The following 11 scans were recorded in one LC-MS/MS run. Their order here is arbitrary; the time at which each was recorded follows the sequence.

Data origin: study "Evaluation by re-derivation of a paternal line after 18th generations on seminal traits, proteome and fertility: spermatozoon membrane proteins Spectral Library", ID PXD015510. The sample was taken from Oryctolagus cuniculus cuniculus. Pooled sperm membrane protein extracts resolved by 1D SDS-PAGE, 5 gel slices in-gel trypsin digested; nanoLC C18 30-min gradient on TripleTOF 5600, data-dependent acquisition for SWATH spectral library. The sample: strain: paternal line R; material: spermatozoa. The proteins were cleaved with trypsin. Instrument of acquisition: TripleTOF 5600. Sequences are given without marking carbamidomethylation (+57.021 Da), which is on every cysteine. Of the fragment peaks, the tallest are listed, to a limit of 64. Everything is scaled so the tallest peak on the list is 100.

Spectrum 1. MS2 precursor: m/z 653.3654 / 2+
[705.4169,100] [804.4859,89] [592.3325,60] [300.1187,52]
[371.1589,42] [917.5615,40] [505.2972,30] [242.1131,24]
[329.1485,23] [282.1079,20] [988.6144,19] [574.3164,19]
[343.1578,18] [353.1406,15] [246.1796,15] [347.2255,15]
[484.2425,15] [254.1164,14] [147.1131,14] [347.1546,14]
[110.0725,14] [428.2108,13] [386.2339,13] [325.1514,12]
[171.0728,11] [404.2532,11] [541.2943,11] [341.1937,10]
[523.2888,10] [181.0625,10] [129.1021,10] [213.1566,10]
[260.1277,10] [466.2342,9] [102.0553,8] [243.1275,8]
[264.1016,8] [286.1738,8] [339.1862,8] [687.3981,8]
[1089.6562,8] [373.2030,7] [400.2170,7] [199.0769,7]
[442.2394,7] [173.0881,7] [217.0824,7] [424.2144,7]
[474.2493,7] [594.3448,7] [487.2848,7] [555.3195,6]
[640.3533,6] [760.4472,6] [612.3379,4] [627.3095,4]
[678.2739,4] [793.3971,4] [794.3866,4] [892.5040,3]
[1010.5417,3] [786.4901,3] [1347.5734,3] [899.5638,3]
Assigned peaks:
  705.4169 y7+
  804.4859 y8+
  592.3325 y6+
  300.1187 b3-H2O+
  371.1589 b4-H2O+
  917.5615 y9+
  505.2972 y5+
  988.6144 y10+
  574.3164 y6-H2O+
  246.1796 y2+
  347.2255 y3+
  484.2425 b5-H2O+
  147.1131 y1+
  347.1546 int(STGT)
  386.2339 y4-H2O+
  404.2532 y4+
  129.1021 y1-H2O+
  102.0553 a1+
  687.3981 y7-H2O+
  1089.6562 y11+
  217.0824 b2+
  487.2848 y5-H2O+
  899.5638 y9-H2O+
Possible sequences:
1. ESTALVISTGTVK [firm]
Eluted at 27.4 min

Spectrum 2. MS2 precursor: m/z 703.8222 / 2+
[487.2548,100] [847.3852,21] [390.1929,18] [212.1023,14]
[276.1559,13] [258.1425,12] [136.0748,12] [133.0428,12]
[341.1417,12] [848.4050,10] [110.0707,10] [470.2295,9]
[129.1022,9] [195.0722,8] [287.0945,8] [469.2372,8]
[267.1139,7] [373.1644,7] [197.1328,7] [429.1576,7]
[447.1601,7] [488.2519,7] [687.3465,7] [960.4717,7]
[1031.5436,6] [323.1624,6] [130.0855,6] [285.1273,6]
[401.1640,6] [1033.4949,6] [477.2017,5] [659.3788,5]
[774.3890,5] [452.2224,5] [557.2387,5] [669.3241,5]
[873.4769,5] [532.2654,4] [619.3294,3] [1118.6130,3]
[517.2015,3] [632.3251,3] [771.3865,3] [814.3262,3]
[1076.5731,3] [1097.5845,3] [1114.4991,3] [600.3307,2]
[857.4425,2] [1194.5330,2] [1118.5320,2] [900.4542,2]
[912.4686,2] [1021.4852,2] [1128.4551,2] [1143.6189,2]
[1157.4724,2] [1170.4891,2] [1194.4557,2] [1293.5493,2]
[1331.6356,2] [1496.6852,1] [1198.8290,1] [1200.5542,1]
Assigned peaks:
  487.2548 y4+
  847.3852 y7+
  390.1929 y3+
  212.1023 int(PN)
  276.1559 y2+
  258.1425 y2-H2O+
  133.0428 imm(C(cam))
  341.1417 int(PNE)
  470.2295 y4-NH3+
  129.1022 y1-H2O+
  469.2372 y4-H2O+
  373.1644 y3-NH3+
  429.1576 b5-H2O+
  447.1601 b5+
  687.3465 y6+
  960.4717 y8+
  130.0855 y1-NH3+
  600.3307 y5+
  1118.5320 y10+
Possible sequences:
1. AGCSAICSIPNEK [firm]
Eluted at 21.8 min

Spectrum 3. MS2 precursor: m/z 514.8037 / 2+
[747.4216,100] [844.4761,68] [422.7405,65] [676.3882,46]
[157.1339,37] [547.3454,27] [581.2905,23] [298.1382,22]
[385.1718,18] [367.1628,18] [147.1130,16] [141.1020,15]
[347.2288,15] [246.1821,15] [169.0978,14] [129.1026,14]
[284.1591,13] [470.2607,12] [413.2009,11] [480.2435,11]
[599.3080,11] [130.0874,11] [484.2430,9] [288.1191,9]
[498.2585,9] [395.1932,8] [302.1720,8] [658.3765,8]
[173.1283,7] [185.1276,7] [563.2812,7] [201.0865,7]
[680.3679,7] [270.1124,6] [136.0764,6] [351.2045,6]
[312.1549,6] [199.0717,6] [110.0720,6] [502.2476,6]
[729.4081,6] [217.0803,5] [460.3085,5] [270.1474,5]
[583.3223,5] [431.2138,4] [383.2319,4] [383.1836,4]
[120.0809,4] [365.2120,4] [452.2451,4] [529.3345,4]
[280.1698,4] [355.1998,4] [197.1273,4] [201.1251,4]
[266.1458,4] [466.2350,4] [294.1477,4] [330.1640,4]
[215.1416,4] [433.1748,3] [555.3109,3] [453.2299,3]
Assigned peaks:
  747.4216 y7+
  844.4761 y8+
  422.7405 y8++
  676.3882 y6+
  157.1339 a2+
  547.3454 y5+
  298.1382 int(PAE)
  385.1718 int(PAES)
  147.1130 y1+
  141.1020 int(PA-CO)
  347.2288 y3+
  246.1821 y2+
  169.0978 int(PA)
  129.1026 y1-H2O+
  284.1591 int(SLT-H2O)
  130.0874 y1-NH3+
  288.1191 int(AES)
  498.2585 int(PAESL)
  302.1720 int(SLT)
  658.3765 y6-H2O+
  173.1283 int(SL-CO)
  185.1276 b2+
  201.0865 int(AE)
  312.1549 int(ESL-H2O)
  199.0717 int(ES-H2O)
  729.4081 y7-H2O+
  217.0803 int(ES)
  460.3085 y4+
  431.2138 int(ESLT)
  365.2120 y7-H2O++
  529.3345 y5-H2O+
  201.1251 int(SL)
  330.1640 int(ESL)
Possible sequences:
1. AIPAESLTVK [firm]
Eluted at 24.2 min

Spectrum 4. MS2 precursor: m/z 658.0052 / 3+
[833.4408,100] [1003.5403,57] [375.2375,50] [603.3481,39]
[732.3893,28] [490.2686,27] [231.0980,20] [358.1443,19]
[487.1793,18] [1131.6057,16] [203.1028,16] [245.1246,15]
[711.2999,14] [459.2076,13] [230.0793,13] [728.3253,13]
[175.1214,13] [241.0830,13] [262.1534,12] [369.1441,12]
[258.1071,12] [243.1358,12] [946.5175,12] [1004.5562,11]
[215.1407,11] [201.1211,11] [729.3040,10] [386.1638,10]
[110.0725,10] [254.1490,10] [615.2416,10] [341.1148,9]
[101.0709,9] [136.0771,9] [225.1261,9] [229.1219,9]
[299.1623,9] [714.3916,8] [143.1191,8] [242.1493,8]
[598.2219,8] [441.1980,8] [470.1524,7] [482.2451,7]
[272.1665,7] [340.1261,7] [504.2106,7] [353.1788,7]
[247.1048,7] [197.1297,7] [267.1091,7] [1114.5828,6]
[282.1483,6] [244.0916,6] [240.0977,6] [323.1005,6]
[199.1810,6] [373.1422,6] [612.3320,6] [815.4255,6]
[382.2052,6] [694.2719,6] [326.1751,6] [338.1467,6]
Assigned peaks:
  833.4408 y7+
  1003.5403 y9+
  375.2375 y3+
  603.3481 y5+
  732.3893 y6+
  490.2686 y4+
  231.0980 int(TE)
  358.1443 b3+
  487.1793 b4+
  1131.6057 y10+
  203.1028 int(TE-CO)
  245.1246 y2-NH3+
  711.2999 b6-NH3+
  459.2076 int(TELD)
  230.0793 b2+
  728.3253 b6+
  175.1214 y1+
  262.1534 y2+
  243.1358 int(EL)
  946.5175 y8+
  215.1407 int(IT)
  615.2416 b5+
  341.1148 b3-NH3+
  101.0709 imm(Q)
  225.1261 int(EL-H2O)
  229.1219 int(LD)
  714.3916 y6-H2O+
  242.1493 int(QL)
  598.2219 b5-NH3+
  470.1524 b4-NH3+
  340.1261 b3-H2O+
  197.1297 int(IT-H2O)
  1114.5828 y10-NH3+
  815.4255 y7-H2O+
Possible sequences:
1. NDQEQLLQGITELDISR [firm]
Eluted at 52.0 min

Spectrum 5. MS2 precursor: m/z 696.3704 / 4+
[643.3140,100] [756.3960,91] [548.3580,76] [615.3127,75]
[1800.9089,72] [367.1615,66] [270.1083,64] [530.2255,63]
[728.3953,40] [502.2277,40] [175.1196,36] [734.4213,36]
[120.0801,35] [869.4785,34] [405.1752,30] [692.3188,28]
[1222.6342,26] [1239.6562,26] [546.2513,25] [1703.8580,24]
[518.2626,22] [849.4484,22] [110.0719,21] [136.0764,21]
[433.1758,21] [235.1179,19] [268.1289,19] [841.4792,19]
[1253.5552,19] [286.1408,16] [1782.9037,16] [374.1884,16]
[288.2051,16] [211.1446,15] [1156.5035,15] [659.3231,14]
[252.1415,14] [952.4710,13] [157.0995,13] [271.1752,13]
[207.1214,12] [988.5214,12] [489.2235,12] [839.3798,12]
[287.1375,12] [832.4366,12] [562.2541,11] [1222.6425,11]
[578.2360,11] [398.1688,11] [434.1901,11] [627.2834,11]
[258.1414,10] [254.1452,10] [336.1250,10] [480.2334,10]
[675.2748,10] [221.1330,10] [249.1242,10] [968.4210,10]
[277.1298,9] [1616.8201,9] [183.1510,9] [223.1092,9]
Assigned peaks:
  643.3140 b6+
  756.3960 b7+
  548.3580 y4+
  615.3127 a6+
  1800.9089 y15+
  367.1615 int(PPGD)
  270.1083 int(PGD)
  530.2255 int(PPGDY)
  728.3953 a7+
  175.1196 y1+
  734.4213 y6+
  120.0801 imm(F)
  869.4785 b8+
  1222.6342 y10-NH3+
  1239.6562 y10+
  1703.8580 y14+
  849.4484 y7+
  110.0719 imm(H)
  136.0764 imm(Y)
  433.1758 int(PGDY)
  235.1179 int(PH)
  268.1289 int(PST-H2O)
  841.4792 a8+
  286.1408 int(PST)
  1782.9037 y15-H2O+
  288.2051 y2+
  211.1446 b2+
  271.1752 y2-NH3+
  988.5214 y8-NH3+
  562.2541 int(PSTFE)
  480.2334 int(HRDA)
  249.1242 int(TF)
  1616.8201 y13+
  183.1510 a2+
Possible sequences:
1. LPPGDYIIIPSTFEPHRDADFLLR [firm]
Eluted at 48.1 min

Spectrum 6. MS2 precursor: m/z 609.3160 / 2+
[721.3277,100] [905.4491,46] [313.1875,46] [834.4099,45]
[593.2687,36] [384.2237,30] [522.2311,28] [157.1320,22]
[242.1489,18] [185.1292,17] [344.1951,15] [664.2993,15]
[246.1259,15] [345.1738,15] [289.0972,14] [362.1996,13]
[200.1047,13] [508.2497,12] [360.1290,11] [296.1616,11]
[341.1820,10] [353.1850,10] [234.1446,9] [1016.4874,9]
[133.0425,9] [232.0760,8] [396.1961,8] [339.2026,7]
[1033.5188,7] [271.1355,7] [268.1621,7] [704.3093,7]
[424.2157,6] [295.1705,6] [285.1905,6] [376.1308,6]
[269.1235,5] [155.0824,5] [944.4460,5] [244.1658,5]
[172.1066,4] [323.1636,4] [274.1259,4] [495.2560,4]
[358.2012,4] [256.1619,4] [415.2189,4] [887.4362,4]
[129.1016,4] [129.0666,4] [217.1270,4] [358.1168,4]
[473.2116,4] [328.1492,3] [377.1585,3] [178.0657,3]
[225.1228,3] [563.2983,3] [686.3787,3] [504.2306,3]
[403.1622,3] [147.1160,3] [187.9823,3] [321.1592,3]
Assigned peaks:
  721.3277 y7+
  905.4491 y9+
  313.1875 b3+
  834.4099 y8+
  593.2687 y5+
  384.2237 b4+
  522.2311 y4+
  157.1320 a2+
  242.1489 int(LQ)
  185.1292 b2+
  344.1951 y3-H2O+
  664.2993 y6+
  345.1738 y3-NH3+
  289.0972 int(CQ)
  362.1996 y3+
  508.2497 y10-H2O++
  296.1616 b3-NH3+
  234.1446 y2+
  1016.4874 y10-NH3+
  133.0425 imm(C(cam))
  232.0760 int(AC)
  1033.5188 y10+
  704.3093 y7-NH3+
  285.1905 a3+
  376.1308 int(CQS)
  887.4362 y9-H2O+
  129.1016 y1-H2O+
  129.0666 int(GA)
  358.1168 int(CQS-H2O)
  504.2306 y4-H2O+
Possible sequences:
1. ALQALGAACQSK [firm]
Eluted at 19.6 min

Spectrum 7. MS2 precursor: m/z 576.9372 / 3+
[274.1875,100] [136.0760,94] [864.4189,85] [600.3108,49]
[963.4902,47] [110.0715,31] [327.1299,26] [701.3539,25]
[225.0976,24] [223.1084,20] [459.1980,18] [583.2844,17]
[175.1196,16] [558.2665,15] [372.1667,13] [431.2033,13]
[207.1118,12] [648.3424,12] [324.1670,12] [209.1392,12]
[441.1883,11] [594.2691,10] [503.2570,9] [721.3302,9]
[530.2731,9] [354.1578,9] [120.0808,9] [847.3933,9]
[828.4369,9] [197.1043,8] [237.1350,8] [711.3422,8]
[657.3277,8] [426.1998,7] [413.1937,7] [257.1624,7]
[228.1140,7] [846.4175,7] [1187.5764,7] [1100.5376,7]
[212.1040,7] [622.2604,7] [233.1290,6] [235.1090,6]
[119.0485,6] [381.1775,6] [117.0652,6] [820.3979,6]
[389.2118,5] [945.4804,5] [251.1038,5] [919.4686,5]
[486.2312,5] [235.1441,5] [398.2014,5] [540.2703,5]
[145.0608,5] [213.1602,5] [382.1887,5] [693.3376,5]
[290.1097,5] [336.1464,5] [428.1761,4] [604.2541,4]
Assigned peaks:
  274.1875 y2+
  136.0760 imm(Y)
  864.4189 y7+
  600.3108 y5+
  963.4902 y8+
  110.0715 imm(H)
  327.1299 int(PND)
  701.3539 y6+
  225.0976 int(SH)
  223.1084 int(SY-CO)
  459.1980 int(SFSH)
  583.2844 y5-NH3+
  175.1196 y1+
  372.1667 int(FSH)
  207.1118 int(SF-CO)
  324.1670 int(SHV)
  209.1392 int(HV-CO)
  503.2570 y4+
  354.1578 int(FSH-H2O)
  120.0808 imm(F)
  847.3933 y7-NH3+
  197.1043 int(SH-CO)
  237.1350 int(HV)
  711.3422 y12++
  426.1998 int(PNDV)
  257.1624 y2-NH3+
  846.4175 y7-H2O+
  1187.5764 y10+
  1100.5376 y9+
  212.1040 int(PN)
  235.1090 int(SF)
  117.0652 a2+
  389.2118 y3+
  945.4804 y8-H2O+
  251.1038 int(SY)
  486.2312 y4-NH3+
  145.0608 b2+
  290.1097 b3-H2O+
  428.1761 int(TPND)
Possible sequences:
1. GSYSFSHVYTPNDVR [firm]
Eluted at 27.2 min

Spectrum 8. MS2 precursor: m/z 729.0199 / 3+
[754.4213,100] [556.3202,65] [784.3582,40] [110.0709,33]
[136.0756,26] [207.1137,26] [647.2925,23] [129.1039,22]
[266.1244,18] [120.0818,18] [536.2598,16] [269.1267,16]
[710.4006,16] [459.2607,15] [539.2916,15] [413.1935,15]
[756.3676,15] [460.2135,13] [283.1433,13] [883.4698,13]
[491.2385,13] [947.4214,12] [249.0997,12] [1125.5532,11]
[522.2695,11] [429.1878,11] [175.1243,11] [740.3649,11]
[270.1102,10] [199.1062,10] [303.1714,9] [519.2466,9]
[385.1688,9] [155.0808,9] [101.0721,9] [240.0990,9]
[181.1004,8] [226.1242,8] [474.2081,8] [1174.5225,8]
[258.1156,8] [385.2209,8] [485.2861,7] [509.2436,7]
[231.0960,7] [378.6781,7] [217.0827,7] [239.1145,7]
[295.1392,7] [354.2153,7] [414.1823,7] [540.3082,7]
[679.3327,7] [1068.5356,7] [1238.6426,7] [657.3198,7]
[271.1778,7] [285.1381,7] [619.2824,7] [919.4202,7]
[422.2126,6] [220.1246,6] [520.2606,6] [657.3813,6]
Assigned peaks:
  754.4213 y7+
  556.3202 y5+
  784.3582 b6+
  110.0709 imm(H)
  136.0756 imm(Y)
  207.1137 a2+
  647.2925 b5+
  266.1244 int(HQ)
  120.0818 imm(F)
  459.2607 y4+
  539.2916 y5-NH3+
  413.1935 int(FHQ)
  883.4698 y8+
  947.4214 b7+
  1125.5532 y11+
  429.1878 int(QHY)
  199.1062 int(PT)
  155.0808 int(PG)
  101.0721 imm(Q)
  474.2081 b7++
  1174.5225 b10+
  385.2209 y3-NH3+
  1068.5356 y10+
  1238.6426 y12+
  271.1778 y2-NH3+
  919.4202 a7+
Possible sequences:
1. SFFHQHYLGGQEPTPGNIR [firm]
Eluted at 28.1 min

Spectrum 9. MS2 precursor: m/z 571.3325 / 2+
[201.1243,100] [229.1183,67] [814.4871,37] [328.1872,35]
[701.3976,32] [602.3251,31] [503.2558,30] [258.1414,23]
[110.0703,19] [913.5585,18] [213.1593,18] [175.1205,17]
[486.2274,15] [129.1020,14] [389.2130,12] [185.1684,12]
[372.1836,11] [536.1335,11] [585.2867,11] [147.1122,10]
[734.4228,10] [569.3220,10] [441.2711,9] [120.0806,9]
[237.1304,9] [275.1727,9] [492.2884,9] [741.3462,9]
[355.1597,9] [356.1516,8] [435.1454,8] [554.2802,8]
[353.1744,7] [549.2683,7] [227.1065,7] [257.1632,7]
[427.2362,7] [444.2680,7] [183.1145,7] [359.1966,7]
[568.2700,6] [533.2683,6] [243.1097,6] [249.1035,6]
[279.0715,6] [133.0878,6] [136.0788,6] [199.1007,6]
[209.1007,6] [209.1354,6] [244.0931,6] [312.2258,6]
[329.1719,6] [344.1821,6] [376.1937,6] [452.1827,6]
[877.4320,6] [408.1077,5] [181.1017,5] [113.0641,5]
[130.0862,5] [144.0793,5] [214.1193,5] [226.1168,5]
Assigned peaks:
  201.1243 a2+
  229.1183 b2+
  814.4871 y7+
  328.1872 b3+
  701.3976 y6+
  602.3251 y5+
  503.2558 y4+
  258.1414 y2-NH3+
  913.5585 y8+
  213.1593 int(LV)
  486.2274 y4-NH3+
  129.1020 y1-H2O+
  389.2130 y3+
  372.1836 y3-NH3+
  147.1122 y1+
  441.2711 b4+
  275.1727 y2+
  257.1632 y2-H2O+
  243.1097 int(NQ)
  312.2258 int(VLV)
  130.0862 y1-NH3+
  214.1193 int(VN)
Possible sequences:
1. DLVLVVNNQK [firm]
Eluted at 28.6 min

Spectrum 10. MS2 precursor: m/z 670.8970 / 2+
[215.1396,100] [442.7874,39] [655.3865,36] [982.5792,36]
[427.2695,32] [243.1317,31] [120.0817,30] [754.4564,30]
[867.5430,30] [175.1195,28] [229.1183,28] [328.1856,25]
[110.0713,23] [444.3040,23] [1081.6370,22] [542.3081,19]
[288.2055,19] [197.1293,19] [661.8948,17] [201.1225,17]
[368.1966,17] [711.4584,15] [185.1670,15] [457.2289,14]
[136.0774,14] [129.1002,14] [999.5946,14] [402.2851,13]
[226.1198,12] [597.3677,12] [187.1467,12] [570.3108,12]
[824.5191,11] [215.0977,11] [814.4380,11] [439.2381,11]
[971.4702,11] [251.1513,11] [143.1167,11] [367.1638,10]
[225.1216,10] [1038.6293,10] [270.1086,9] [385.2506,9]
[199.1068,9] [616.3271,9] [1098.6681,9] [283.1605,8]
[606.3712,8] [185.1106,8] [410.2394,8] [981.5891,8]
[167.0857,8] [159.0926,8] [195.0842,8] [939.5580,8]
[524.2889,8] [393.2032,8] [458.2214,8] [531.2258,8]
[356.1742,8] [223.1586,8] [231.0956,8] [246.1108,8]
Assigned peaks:
  215.1396 a2+
  442.7874 y7++
  655.3865 y5-NH3+
  982.5792 y8-NH3+
  427.2695 y3-NH3+
  243.1317 b2+
  754.4564 y6-NH3+
  867.5430 y7-NH3+
  175.1195 y1+
  229.1183 int(DL)
  328.1856 int(IVD)
  444.3040 y3+
  1081.6370 y9-NH3+
  542.3081 y4-NH3+
  288.2055 y2+
  661.8948 parent-H2O++
  201.1225 int(DL-CO)
  457.2289 b4+
  999.5946 y8+
  597.3677 y10-H2O++
  570.3108 b5+
  225.1216 b2-H2O+
  1098.6681 y9+
  606.3712 y10++
  981.5891 y8-H2O+
Possible sequences:
1. EIVDLVLDRIR [firm]
Eluted at 43.0 min

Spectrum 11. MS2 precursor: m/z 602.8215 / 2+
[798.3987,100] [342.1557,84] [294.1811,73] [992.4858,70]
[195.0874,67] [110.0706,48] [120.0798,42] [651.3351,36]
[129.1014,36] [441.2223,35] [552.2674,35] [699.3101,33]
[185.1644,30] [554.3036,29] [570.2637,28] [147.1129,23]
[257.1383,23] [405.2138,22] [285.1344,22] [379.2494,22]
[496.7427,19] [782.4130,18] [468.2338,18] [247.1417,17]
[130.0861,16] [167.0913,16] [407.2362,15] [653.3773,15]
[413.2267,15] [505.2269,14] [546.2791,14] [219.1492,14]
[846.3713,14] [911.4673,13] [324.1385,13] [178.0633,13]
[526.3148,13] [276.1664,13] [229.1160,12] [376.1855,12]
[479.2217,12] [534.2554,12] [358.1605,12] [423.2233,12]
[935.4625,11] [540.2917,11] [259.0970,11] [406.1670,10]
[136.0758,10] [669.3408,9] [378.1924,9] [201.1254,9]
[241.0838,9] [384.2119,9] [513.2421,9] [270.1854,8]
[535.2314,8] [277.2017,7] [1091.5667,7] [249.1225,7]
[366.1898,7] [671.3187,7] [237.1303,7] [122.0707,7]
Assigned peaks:
  798.3987 y6+
  342.1557 int(GHF)
  294.1811 y2+
  992.4858 y8+
  195.0874 int(GH)
  110.0706 imm(H)
  120.0798 imm(F)
  651.3351 y5+
  129.1014 y1-H2O+
  441.2223 int(VGHF)
  552.2674 y4+
  185.1644 a2+
  554.3036 b5+
  147.1129 y1+
  257.1383 int(HF-CO)
  405.2138 y3-H2O+
  285.1344 int(HF)
  496.7427 y8++
  782.4130 b7+
  468.2338 y7++
  247.1417 int(FV)
  130.0861 y1-NH3+
  167.0913 int(GH-CO)
  407.2362 b4+
  653.3773 b6+
  505.2269 int(FVEE)
  546.2791 y9++
  219.1492 int(FV-CO)
  911.4673 b8+
  526.3148 a5+
  229.1160 int(VE)
  376.1855 int(FVE)
  534.2554 y4-H2O+
  358.1605 int(VEE)
  423.2233 y3+
  935.4625 y7+
  201.1254 int(VE-CO)
  513.2421 int(HFVE)
  270.1854 b3+
  1091.5667 y9+
Possible sequences:
1. LVGHFVEEFK [firm]
Eluted at 28.9 min